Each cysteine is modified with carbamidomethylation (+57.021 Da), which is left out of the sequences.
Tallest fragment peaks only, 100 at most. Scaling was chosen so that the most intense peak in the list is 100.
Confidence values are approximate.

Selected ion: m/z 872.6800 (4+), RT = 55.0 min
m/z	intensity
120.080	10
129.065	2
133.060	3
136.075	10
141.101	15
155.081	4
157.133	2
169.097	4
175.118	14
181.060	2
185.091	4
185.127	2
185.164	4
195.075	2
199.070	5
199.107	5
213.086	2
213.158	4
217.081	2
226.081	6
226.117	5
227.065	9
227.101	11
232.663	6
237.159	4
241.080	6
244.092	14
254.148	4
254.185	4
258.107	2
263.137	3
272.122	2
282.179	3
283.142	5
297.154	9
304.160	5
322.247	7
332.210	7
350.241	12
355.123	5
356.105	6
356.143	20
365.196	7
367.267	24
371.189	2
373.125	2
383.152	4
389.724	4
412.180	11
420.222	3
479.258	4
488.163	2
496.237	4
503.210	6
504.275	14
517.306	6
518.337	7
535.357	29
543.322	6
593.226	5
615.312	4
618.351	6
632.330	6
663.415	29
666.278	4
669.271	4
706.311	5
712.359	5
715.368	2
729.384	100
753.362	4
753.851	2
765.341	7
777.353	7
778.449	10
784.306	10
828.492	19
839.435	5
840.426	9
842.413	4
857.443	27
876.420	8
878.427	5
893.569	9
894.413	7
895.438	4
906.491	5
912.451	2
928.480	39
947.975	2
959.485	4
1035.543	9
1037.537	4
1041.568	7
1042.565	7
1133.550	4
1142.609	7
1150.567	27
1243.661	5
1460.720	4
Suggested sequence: (ac)-VLLPAQDQEDPEEFYVLSETTLAQPQSLER
Estimated confidence: probable, 90%
Not ruled out: none found
Mods: acetylation on the N-terminus
Molecular formula: C154H239N37O55
Monoisotopic mass: 3486.7042 Da
Share of listed intensity explained: 44%
Bonds covered: 10 of 29
Source protein: UBX domain-containing protein 6 (UBXN6, Q9BZV1)
Protein's organism: Homo sapiens
Observed mass: 3486.691 Da
Order not fixed by the main ion series: V1-E19, S27-L28
Peak labels: 120.080: immonium F, 136.075: immonium Y, 175.118: y1, 237.159: b2-H2O, 282.179: int. LPA, 297.154: int. PAQ, 304.160: y2, 350.241: b3-H2O, 356.143: int. PEE, 365.196: y6²⁺, 412.180: int. PAQD, 420.222: y7-H2O²⁺, 488.163: int. DQED, 503.210: int. PEEF, 504.275: y4, 615.312: y5-NH3, 632.330: y5, 666.278: int. PEEFY, 712.359: y6-NH3, 729.384: y6, 765.341: int. PEEFYV, 839.435: y7-H2O, 857.443: y7, 928.480: y8, 1041.568: y9, 1042.565: y9 M+1, 1133.550: b10-H2O, 1142.609: y10, 1243.661: y11

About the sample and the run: The sample was prepared from Homo sapiens. Digestion enzyme: trypsin. Precursors were fragmented using HCD.